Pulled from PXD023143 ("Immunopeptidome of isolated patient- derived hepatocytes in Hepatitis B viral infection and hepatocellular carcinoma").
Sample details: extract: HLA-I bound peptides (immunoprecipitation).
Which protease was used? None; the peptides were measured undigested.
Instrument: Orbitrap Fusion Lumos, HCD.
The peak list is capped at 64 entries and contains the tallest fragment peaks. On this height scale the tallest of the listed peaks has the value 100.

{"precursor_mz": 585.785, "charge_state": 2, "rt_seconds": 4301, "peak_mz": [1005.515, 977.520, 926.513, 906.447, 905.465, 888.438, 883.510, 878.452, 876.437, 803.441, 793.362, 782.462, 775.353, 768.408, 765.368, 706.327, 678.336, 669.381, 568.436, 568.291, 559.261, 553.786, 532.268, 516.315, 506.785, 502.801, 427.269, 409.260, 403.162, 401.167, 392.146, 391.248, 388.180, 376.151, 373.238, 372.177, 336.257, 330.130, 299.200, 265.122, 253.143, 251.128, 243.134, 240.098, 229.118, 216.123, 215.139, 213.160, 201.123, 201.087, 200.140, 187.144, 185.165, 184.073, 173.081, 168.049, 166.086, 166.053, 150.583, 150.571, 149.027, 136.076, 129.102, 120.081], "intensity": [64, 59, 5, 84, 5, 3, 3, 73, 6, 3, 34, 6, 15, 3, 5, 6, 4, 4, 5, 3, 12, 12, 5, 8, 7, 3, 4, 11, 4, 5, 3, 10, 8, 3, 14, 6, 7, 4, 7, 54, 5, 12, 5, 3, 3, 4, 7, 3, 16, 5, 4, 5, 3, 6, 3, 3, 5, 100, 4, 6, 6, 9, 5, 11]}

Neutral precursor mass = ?
The neutral mass is 1169.555 Da, from (m/z − 1.00728) × 2.

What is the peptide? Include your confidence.
[-17.0265]-QQYRFSIVM[+15.9949] - secure

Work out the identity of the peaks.
y1 166.05
y2 265.12
y6 768.41
b2 240.10
b3 403.16
b4 559.26
b5 706.33
b6 793.36
b7 906.45
b8 1005.52
y2-CH4SO 201.12
b6-H2O 775.35
b6-H2O²⁺ 388.18
b7-H2O 888.44
a5 678.34
a6 765.37
a7 878.45
a8 977.52
precursor-CH4SO²⁺ 553.79
IV-CO internal 185.17
IV internal 213.16
F immonium 120.08
Y immonium 136.08